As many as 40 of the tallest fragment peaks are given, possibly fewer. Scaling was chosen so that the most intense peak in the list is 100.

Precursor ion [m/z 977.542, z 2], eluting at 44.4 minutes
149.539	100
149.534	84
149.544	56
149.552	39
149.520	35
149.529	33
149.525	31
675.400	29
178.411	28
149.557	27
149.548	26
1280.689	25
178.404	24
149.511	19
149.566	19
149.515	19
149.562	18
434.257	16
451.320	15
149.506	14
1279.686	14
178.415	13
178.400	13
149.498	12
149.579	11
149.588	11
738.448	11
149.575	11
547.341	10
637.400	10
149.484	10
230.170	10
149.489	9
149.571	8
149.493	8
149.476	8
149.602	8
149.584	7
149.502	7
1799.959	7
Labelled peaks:
- 451.320: y1 +K(+304.21)
- 637.400: y2 +W
- 738.448: y3 +T
- 1279.686: y8
- 434.257: b1 +(+304.21)-E
- 547.341: b2 +L
- 675.400: b3 +Q
Leading candidate: (+304.21)-ELQPSEEVTWK(+304.21) [highly likely, 90%]
Chemical formula: C76[13C]14H142N16[15N]4O27
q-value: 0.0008
Precursor neutral mass: 1953.069 Da

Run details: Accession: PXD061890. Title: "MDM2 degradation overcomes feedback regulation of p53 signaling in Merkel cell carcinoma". This one is from Homo sapiens. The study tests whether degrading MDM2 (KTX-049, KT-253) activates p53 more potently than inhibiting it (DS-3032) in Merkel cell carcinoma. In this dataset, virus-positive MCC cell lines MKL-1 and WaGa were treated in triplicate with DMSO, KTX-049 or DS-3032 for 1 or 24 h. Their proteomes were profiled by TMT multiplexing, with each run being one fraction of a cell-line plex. For digestion, trypsin was used. Precursors were fragmented using HCD; instrument: Orbitrap Fusion Lumos.